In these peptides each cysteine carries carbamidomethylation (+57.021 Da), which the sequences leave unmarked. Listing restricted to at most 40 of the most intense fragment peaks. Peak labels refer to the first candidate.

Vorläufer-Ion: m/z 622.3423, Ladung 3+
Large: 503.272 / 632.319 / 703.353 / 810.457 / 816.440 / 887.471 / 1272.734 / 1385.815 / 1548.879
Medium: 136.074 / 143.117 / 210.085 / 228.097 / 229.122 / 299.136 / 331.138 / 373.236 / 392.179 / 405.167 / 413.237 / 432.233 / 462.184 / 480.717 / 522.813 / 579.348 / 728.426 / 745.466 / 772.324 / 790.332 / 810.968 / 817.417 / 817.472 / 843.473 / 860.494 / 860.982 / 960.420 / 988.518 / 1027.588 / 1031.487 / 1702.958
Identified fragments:
y6: 745.47
y6²⁺: 373.24
y7: 860.49
y9²⁺: 522.81
y10²⁺: 579.35
y11: 1272.73
y12: 1385.82
y13: 1548.88
y14²⁺: 810.46
y15²⁺: 860.98
y7-NH3: 843.47
y9-NH3: 1027.59
y15-H2O: 1702.96
b3-H2O: 228.10
b4-H2O: 299.14
internal YLD: 392.18
internal LDIA: 413.24
Imm-Y: 136.07
Best hit: GSTAYLDIALDTISIRR (prob. 99%)
Molecular formula: C81H137N23O27
Calculated mass: 1864.0054 Da
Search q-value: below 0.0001
Order not fixed by the main ion series: G1-S2, A9-L10, T12-R17

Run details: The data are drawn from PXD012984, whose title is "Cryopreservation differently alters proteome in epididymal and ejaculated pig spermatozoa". The material is from Sus scrofa domesticus. Sample details: material: spermatozoa. Proteins were cut into peptides with trypsin. The mass spectrometer was TripleTOF 5600.